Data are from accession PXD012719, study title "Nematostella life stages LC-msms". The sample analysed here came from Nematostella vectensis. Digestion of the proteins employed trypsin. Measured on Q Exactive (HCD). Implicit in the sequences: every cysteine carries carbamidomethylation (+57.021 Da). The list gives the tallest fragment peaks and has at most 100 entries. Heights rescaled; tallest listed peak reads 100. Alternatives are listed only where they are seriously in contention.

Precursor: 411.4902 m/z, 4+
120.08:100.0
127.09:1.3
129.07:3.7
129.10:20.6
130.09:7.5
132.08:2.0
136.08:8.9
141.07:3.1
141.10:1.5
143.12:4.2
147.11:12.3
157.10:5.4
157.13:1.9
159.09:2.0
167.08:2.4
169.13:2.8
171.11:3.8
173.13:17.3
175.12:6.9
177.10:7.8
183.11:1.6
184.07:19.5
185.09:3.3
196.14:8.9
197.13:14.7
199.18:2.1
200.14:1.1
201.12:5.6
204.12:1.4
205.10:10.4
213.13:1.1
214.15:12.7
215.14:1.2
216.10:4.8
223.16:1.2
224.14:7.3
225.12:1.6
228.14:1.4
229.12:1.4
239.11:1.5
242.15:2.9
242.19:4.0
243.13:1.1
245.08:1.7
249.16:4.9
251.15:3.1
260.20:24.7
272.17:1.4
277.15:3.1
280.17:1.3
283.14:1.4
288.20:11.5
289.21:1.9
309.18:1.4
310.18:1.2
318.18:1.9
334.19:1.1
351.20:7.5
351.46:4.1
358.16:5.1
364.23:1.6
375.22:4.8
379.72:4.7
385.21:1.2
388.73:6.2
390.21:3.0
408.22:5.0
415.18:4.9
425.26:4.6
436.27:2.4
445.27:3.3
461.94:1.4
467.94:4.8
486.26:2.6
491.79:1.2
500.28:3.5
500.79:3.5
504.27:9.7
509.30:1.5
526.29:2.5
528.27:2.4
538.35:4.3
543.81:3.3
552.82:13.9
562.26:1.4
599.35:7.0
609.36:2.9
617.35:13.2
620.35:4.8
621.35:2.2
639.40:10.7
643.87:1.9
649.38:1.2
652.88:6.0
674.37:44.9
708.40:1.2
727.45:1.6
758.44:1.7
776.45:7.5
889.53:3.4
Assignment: QLPSLSQLHTLHLR [0.99]
Modified residues: none
Calculated mass: 1641.9315 Da
Precursor error: +0.1 ppm
Intensity explained: 24%
Cleavages seen: 12 of 13
Protein: Gelsolin-like domain-containing protein (NEMVEDRAFT_v1g192951, A7SS67)
Residues: 162-175
Species: Nematostella vectensis
Precursor neutral mass: 1641.932 Da
Annotation: y1 = 175.12 | y2 = 288.20 | y3 = 425.26 | y3^2 = 213.13 | y4 = 538.35 | y5 = 639.40 | y6 = 776.45 | y6^2 = 388.73 | y7 = 889.53 | y7^2 = 445.27 | y8^2 = 509.30 | y9^2 = 552.82 | y10^2 = 609.36 | y11^2 = 652.88 | y12^3 = 467.94 | y12^4 = 351.20 | b2 = 242.15 | y6-H2O = 758.44 | y6-H2O^2 = 379.72 | y7-H2O^2 = 436.27 | y8-NH3^2 = 500.79 | y9-H2O^2 = 543.81 | y11-H2O^2 = 643.87 | b2-H2O = 224.14 | b2-NH3 = 225.12 | b4-H2O = 408.22 | a2 = 214.15 | y12^4+i = 351.46